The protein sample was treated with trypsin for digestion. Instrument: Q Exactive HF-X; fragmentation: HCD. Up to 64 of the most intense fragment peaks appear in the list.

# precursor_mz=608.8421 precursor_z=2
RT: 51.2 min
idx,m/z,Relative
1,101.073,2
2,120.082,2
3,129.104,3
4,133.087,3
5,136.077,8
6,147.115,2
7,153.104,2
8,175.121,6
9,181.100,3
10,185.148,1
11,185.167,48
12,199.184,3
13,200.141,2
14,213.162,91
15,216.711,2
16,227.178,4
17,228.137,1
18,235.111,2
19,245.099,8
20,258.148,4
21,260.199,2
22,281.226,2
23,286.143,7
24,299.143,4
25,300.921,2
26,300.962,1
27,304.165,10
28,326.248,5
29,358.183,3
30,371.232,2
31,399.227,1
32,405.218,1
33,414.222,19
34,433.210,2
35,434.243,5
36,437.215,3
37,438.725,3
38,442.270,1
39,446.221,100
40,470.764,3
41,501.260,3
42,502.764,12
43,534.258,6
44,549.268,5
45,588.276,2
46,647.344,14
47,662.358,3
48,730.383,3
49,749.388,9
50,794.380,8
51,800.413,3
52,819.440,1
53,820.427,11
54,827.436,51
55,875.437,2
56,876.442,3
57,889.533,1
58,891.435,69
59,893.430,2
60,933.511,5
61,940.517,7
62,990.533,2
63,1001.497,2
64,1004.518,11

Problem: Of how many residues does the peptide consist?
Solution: 10 residues.

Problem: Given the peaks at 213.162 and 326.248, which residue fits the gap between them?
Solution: Gap of 113.086 observed, consistent with residue mass 113.084 for leucine or isoleucine (L/I).

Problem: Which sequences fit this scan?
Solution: LVIPM[Oxidation]LTEER
P(correct): 99%

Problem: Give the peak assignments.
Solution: 446.22 (y7²⁺); 213.16 (b2); 891.44 (y7); 827.44 (y7-CH4SO); 185.17 (a2); 414.22 (y7-CH4SO²⁺); 647.34 (y5); 502.76 (y8²⁺); 1004.52 (y8); 304.17 (y2); 245.10 (internal PM[Oxidation]); 794.38 (y6); 940.52 (y8-CH4SO); 175.12 (y1); 534.26 (y4); 326.25 (b3); 730.38 (y6-CH4SO); 470.76 (y8-CH4SO²⁺); 437.22 (y7-H2O²⁺); 358.18 (internal IPM[Oxidation]); 588.28 (internal PM[Oxidation]LTE); 433.21 (y3)